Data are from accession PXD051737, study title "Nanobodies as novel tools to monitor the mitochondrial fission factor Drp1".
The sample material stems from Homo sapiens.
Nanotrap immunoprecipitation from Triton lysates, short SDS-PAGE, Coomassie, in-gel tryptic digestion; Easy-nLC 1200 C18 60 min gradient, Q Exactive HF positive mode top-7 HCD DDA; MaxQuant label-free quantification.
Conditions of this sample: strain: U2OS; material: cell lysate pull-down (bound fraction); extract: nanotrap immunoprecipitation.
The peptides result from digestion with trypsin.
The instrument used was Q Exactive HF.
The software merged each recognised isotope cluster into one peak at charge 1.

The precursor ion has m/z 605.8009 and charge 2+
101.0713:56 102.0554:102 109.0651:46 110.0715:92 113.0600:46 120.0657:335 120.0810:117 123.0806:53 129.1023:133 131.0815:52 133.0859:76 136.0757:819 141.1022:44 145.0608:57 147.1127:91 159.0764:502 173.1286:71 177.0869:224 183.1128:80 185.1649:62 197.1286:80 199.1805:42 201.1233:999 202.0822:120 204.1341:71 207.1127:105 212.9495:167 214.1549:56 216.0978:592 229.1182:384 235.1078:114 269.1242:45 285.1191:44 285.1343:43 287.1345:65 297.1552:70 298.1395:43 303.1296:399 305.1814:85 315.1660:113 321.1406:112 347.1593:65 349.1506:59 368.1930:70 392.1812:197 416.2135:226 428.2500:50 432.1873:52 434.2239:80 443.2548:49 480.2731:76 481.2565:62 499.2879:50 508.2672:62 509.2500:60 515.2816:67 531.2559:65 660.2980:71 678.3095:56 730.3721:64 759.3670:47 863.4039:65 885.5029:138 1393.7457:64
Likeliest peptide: DLYANTVLSGGT (almost certain, 99%)
Formula: C52H83N13O20
Calculated monoisotopic mass: 1209.5877 Da
Explained intensity: 71%
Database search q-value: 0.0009
Observed mass: 1209.587 Da
Specificity: one end was not made by the enzyme
Order not fixed by the main ion series: D1-L2, A4-T6, S9-G10
Matched peaks: 201.1233 [a(2)], 136.0757 [Imm-Y], 216.0978 [y(3)-H2O], 159.0764 [y(2)-H2O], 303.1296 [y(4)-H2O], 229.1182 [b(2)], 120.0657 [y(1)], 416.2135 [y(5)-H2O], 177.0869 [y(2)], 392.1812 [b(3)], 202.0822 [int(SGG)], 235.1078 [int(YA)], 315.1660 [int(NTV)], 321.1406 [y(4)], 207.1127 [int(YA-CO)], 102.0554 [y(1)-H2O], 434.2239 [y(5)], 660.2980 [b(6)-H2O], 297.1552 [int(NTV-H2O)], 515.2816 [y(6)-H2O], 287.1345 [int(ANT)], 730.3721 [y(8)-H2O], 349.1506 [int(YAN)], 145.0608 [int(SG)], 678.3095 [b(6)], 428.2500 [int(NTVL)], 759.3670 [b(7)-H2O], 269.1242 [int(ANT-H2O)]